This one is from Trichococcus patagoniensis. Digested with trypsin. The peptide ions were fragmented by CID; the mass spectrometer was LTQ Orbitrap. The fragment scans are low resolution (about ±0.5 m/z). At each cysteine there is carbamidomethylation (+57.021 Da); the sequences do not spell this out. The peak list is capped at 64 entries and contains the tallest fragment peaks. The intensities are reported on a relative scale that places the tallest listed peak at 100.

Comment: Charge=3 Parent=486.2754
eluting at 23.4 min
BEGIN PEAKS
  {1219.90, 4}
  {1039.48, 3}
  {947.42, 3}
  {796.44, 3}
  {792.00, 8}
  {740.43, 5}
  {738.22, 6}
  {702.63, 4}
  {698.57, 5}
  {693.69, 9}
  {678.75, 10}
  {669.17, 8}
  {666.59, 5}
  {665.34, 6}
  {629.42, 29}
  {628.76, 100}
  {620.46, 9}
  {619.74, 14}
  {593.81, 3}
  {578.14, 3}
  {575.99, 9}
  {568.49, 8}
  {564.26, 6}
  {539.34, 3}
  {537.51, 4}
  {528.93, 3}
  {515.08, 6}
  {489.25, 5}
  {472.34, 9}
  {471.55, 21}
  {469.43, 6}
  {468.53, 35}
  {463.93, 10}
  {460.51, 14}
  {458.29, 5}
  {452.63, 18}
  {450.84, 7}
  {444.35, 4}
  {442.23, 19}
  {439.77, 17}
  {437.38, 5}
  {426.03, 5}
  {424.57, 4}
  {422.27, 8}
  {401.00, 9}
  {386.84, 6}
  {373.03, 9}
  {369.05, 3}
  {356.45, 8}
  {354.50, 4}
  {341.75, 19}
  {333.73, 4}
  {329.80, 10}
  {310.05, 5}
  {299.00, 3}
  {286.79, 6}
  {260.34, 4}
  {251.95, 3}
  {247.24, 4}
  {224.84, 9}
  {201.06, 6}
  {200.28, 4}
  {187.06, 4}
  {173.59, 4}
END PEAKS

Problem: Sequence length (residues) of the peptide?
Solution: The peptide has 12 residues.

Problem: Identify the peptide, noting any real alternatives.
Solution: TVAKDYIEKVYK
Conf.: secure, 99%

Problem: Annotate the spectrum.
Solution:
y2	310.05
y4	537.51
y5++	333.73
y7++	471.55
y10++	628.76
y11++	678.75
b2	201.06
b8++	460.51
y11+++ or b8-NH3++	452.63

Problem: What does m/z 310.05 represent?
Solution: The signal at m/z 310.05 corresponds to y2, namely the last 2 residues (YK), charge 1+.

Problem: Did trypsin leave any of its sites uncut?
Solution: 2, namely after K4 and K9.

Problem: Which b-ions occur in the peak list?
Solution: b2 and b8.